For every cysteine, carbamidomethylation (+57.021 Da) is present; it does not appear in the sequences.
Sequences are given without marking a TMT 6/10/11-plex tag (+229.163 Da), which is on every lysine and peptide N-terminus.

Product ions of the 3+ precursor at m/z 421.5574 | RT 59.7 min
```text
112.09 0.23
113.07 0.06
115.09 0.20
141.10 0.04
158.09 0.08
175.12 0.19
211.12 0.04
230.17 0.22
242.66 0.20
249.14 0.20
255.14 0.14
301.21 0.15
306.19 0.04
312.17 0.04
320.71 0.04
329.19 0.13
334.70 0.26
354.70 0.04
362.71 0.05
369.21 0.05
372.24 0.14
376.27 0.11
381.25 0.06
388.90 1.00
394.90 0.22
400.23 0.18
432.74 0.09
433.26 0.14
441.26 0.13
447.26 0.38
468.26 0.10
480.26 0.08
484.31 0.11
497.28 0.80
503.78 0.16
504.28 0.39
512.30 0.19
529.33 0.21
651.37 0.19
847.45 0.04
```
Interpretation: AAS[Phospho]ARPAGPR (secure)
Modifications: phosphorylation on S3; Chemical formula: C47[13C]4H89N17[15N]O17P; Monoisotopic mass: 1261.6495 Da; Precursor mass error: +0.7 ppm; Bonds covered: 7 of 9; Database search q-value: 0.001; Protein: Uncharacterized protein (CHLRE_15g640000v5, A0A2K3CWN0); Location: 1182-1191; Observed mass: 1261.650 Da
Ions assigned:
112.09 immonium R-17
158.09 y1-17
175.12 y1
230.17 tag ion
249.14 y5^2
255.14 y2-17
301.21 b1
312.17 y3-17
329.19 y3
334.70 b5-98^2
362.71 y7^2
372.24 b2
388.90 parent-98^3
400.23 y4
432.74 y9-98^2
441.26 b3-98
447.26 b8-98^2
480.26 y5-17
497.28 y5
512.30 b4-98

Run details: Organism(s): Chlamydomonas reinhardtii. Sample details: method: TMT 6-plex, Q Exactive Plus. Enzyme: trypsin. Fragmentation = HCD.